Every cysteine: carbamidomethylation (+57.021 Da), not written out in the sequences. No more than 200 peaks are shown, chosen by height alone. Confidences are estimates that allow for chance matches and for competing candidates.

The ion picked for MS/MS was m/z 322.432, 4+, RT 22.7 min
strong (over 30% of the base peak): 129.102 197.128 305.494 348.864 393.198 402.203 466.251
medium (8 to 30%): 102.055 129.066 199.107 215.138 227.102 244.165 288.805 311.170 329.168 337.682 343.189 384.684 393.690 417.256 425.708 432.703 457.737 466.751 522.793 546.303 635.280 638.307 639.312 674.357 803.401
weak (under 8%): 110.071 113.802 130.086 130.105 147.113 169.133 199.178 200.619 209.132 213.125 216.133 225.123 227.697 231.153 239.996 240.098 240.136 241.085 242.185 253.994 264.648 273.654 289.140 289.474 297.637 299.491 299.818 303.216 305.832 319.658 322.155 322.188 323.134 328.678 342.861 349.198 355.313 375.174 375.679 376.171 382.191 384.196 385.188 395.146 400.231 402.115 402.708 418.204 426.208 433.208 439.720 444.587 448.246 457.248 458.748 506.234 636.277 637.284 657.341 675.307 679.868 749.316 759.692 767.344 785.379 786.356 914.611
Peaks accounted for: y1 +K (147.113) | y2 +R (303.216) | y3 +N (417.256) | y3^2 (209.132) | y4 +E (546.303) | y4^2 (273.654) | y5 +Q (674.357) | y5^2 (337.682) | y6 +E (803.401) | y6^2 (402.203) | y7^2 +K (466.251) | y7^3 (311.170) | y8^2 +L (522.793) | y8^3 (348.864) | y1-H2O (129.102) | y1-NH3 (130.086) | y3-NH3 (400.231) | y3-NH3^2 (200.619) | y4-H2O^2 (264.648) | y5-H2O^2 (328.678) | y5-NH3^2 (329.168) | y6-H2O^2 (393.198) | y6-NH3^2 (393.690) | y7-H2O^2 (457.248) | y7-NH3^2 (457.737) | b2-H2O (225.123) | a1 (102.055) | a2 (215.138) | int(LK) (242.185) | y1-H2O+i (130.105) | y8^3+i (349.198) | y6^2+i (402.708) | y7^2+i (466.751)
Rank 1: EILKEQENRK
Estimated probability: 0.99
Formula: C54H95N17O19
Calculated mass: 1285.6990 Da
Matched intensity: 53%
Cleavages seen: 8 of 9
From protein: Parkinson disease protein 7 (PARK7, Q99497)
Location: 90-99
Neutral mass: 1285.699 Da
Order not shown by the fragments: E1-I2

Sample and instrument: Organism: Homo sapiens. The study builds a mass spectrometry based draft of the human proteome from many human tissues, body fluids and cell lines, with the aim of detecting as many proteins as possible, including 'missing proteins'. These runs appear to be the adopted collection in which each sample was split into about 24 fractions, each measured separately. The digest was prepared with trypsin. Frag. method: HCD.